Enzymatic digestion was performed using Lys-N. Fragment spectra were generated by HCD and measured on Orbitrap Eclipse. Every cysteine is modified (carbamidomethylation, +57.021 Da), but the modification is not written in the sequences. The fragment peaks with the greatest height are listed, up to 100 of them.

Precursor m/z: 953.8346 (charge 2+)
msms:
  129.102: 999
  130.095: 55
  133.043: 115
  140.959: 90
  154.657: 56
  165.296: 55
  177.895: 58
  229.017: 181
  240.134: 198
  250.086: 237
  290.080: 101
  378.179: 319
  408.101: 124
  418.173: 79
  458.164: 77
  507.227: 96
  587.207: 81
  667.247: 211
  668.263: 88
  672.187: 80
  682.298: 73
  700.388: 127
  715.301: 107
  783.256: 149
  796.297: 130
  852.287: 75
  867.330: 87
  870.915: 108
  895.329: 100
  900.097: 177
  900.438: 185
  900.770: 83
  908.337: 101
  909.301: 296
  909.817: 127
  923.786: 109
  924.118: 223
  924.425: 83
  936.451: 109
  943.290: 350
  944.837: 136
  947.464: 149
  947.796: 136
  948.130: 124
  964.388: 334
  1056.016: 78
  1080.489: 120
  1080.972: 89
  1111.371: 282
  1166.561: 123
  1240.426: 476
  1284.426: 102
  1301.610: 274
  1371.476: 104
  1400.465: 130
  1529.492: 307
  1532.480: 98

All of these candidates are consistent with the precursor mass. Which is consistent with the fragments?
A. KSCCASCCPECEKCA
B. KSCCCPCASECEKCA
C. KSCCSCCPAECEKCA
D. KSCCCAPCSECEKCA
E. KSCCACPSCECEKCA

Answer C: KSCCSCCPAECEKCA. Match counts for b and y ions: 11 for A, 11 for B, 16 for C, 11 for D and 11 for E.

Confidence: 0.99
Matched peaks: 133.043: imm C(cam) | 250.086: y(2)+ | 290.080: internal EC | 378.179: y(3)+ | 408.101: internal SCC | 418.173: internal CEK | 507.227: y(4)+ | 587.207: internal PAECE | 667.247: y(5)+ | 715.301: internal PAECEK | 783.256: b(6)+ | 796.297: y(6)+ | 867.330: y(7)+ | 909.301: b(14)++ | 943.290: b(7)+ | 944.837: prec-H2O++ | 964.388: y(8)+ | 1111.371: b(9)+ | 1240.426: b(10)+ | 1284.426: y(10)+ | 1371.476: y(11)+ | 1400.465: b(11)+ | 1529.492: b(12)+